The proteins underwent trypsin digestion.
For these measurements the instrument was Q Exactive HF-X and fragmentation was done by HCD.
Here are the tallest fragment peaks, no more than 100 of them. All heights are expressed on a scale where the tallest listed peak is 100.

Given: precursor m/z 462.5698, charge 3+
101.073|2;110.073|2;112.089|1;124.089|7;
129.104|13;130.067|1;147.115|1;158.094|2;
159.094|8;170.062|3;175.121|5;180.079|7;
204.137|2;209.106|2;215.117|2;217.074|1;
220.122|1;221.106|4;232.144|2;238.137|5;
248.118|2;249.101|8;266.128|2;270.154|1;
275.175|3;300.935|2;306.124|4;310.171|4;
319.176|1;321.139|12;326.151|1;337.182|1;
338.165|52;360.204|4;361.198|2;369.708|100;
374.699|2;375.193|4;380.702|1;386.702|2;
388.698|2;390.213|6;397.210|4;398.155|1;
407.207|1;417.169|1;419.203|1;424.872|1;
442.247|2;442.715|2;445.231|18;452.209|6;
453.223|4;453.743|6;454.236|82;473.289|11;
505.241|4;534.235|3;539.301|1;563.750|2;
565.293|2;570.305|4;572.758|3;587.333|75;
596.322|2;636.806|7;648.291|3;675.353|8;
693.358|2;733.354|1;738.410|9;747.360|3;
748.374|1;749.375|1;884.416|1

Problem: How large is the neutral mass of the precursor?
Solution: 1384.688 Da, the result of (m/z minus 1.00728) times 3.

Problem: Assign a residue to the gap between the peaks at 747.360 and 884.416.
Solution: A difference of 137.056 is observed; it matches histidine (H), residue mass 137.059.

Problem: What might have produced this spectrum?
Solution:
1. IKEMHVEEDAGK, 0.99

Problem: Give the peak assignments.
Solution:
* 110.073 = imm(H)
* 129.104 = y(1)-H2O
* 147.115 = y(1)
* 204.137 = y(2)
* 275.175 = y(3)
* 369.708 = b(6)++
* 398.155 = int EMH
* 424.872 = y(11)+++
* 442.715 = y(8)++
* 563.750 = y(10)-H2O++
* 572.758 = y(10)++
* 636.806 = y(11)++
* 648.291 = y(6)
* 738.410 = b(6)
* 747.360 = y(7)
* 884.416 = y(8)